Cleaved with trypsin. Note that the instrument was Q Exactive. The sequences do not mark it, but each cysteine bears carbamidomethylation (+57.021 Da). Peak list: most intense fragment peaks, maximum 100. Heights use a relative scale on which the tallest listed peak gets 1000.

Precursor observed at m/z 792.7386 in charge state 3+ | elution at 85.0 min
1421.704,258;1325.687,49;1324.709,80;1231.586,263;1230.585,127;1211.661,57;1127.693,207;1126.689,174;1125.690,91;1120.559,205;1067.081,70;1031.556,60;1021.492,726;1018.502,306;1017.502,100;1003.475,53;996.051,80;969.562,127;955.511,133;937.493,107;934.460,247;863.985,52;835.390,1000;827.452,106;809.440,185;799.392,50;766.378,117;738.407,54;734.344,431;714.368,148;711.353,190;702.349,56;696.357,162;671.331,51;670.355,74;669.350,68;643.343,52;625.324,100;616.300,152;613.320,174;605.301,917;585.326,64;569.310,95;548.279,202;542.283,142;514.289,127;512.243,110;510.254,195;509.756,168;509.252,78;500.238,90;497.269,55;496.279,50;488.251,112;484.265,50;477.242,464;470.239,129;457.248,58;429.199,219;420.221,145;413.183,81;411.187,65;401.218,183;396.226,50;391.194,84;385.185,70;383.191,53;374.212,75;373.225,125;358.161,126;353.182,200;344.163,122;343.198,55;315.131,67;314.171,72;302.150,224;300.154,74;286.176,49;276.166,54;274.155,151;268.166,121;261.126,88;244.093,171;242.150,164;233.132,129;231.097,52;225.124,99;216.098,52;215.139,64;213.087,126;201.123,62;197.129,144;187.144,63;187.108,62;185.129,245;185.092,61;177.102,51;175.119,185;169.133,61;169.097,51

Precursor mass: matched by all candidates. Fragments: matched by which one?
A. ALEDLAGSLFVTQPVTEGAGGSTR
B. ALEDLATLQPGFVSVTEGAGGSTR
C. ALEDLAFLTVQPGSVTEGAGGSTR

ALEDLATLQPGFVSVTEGAGGSTR, listed as B. Matching b and y ions: 14 for A, 21 for B and 15 for C.

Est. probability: 99%
Peak assignments:
169.097: internal VS-H2O
175.119: y1
185.129: b2
187.108: internal VS
187.144: internal TL-CO
197.129: internal TL-H2O
201.123: internal VT
213.087: internal TE-H2O
215.139: internal TL
231.097: internal TE
242.150: internal LQ
276.166: y2
286.176: a3
300.154: internal DLA
302.150: internal PGF
314.171: b3
315.131: internal EGAG
343.198: internal TLQ
358.161: internal LED
396.226: internal LQPG
401.218: internal PGFV
411.187: b4-H2O
420.221: y4
429.199: b4
477.242: y5
488.251: internal PGFVS
514.289: a5
542.283: b5
548.279: y6
585.326: a6
605.301: y7
613.320: b6
696.357: b7-H2O
702.349: y15-H2O++
711.353: y15++
714.368: b7
734.344: y8
766.378: y16-H2O++
809.440: b8-H2O
827.452: b8
835.390: y9
934.460: y10
937.493: b9-H2O
955.511: b9
1003.475: y11-H2O
1021.492: y11
1120.559: y12
1421.704: y15